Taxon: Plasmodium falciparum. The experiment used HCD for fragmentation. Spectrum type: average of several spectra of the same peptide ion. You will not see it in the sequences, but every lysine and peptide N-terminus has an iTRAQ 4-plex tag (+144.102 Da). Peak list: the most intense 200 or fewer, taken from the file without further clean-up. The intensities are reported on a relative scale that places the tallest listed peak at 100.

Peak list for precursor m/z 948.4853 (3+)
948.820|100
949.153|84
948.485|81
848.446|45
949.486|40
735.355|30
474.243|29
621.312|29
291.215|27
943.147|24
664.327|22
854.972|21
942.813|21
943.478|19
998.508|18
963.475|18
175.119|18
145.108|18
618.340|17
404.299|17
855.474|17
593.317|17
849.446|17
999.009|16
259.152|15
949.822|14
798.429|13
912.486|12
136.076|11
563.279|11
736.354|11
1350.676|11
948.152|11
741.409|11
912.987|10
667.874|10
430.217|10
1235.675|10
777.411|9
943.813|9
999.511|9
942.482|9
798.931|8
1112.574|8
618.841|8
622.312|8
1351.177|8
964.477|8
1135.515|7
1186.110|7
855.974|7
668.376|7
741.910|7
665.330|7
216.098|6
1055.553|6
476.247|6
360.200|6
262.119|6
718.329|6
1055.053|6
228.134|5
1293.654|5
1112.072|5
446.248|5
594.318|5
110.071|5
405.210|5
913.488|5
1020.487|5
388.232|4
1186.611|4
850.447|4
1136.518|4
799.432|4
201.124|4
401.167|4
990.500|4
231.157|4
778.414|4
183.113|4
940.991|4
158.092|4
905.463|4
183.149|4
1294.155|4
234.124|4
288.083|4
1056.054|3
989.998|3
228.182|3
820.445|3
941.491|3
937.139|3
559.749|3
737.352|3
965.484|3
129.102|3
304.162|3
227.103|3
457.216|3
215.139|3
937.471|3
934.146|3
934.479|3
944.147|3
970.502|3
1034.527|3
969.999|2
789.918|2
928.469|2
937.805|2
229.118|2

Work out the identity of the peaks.
y(1) +R 175.119; y(2) +E 304.162; y(3) +T 405.210; y(4) +A 476.247; y(5) +S 563.279; y(6) +T 664.327; y(7) +I 777.411; y(9) +DA 963.475; y(10) +K 1235.675; y(10)^2+ 618.340; y(11)^2+ +V 667.874; y(12)^2+ +F 741.409; y(13)^2+ +N 798.429; y(14)^2+ +I 854.972; y(15)^2+ +D 912.486; y(16)^2+ +D 969.999; y(18)^2+ +LG 1055.053; y(19)^2+ +N 1112.072; b(1) +N 259.152; b(2) +T 360.200; b(3) +N 474.243; b(4) +F 621.312; b(5) +N 735.355; b(6) +L 848.446; b(7) +G 905.463; b(8) +D 1020.487; b(9) +D 1135.515; b(14)^2+ 940.991; b(15)^2+ +D 998.508; y(1)-NH3 158.092; y(13)-NH3^2+ 789.918; b(3)-NH3 457.216; b(5)-NH3 718.329; b(15)-NH3^2+ 989.998; a(1) 231.157; a(3) 446.248; a(4) 593.317; a(6) 820.445; prec-H2O^3+ 942.482; prec-NH3^3+ 942.813; prec^3+ 948.485; internal-DI-CO 201.124; internal-IT 215.139; internal-TN 216.098; internal-NL 228.134; internal-DI 229.118; internal-NF-CO 234.124; internal-NF 262.119; internal-GDD 288.083; internal-KD 388.232; internal-LGDD 401.167; tag ion 145.108; a(4) isotope 594.318; y(10)^2+ isotope 618.841; b(4) isotope 622.312; y(6) isotope 665.330; y(11)^2+ isotope 668.376; b(5) isotope 736.354; b(5) 2nd isotope 737.352; y(12)^2+ isotope 741.910; y(7) isotope 778.414; y(13)^2+ isotope 798.931; y(13)^2+ 2nd isotope 799.432; b(6) isotope 849.446; b(6) 2nd isotope 850.447; y(14)^2+ isotope 855.474; y(14)^2+ 2nd isotope 855.974; y(15)^2+ isotope 912.987; y(15)^2+ 2nd isotope 913.488; b(14)^2+ isotope 941.491; prec-NH3^3+ isotope 943.147; prec-NH3^3+ 2nd isotope 943.478; prec-NH3^3+ 3rd isotope 943.813; prec^3+ isotope 948.820; prec^3+ 2nd isotope 949.153; prec^3+ 3rd isotope 949.486; y(9) isotope 964.477; y(9) 2nd isotope 965.484; y(16)^2+ isotope 970.502; b(15)-NH3^2+ isotope 990.500; b(15)^2+ isotope 999.009; b(15)^2+ 2nd isotope 999.511; y(18)^2+ isotope 1055.553; y(18)^2+ 2nd isotope 1056.054; y(19)^2+ isotope 1112.574; b(9) isotope 1136.518

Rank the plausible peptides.
1) NTNFNLGDDINFVKDAITSATER, probability 0.99

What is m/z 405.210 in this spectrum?
m/z 405.210 is due to y(3), that is, the last 3 residues (TER), charge 1+.

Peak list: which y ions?
y1, y2, y3, y4, y5, y6, y7, y9, y10, y11, y12, y13, y14, y15, y16, y18 and y19.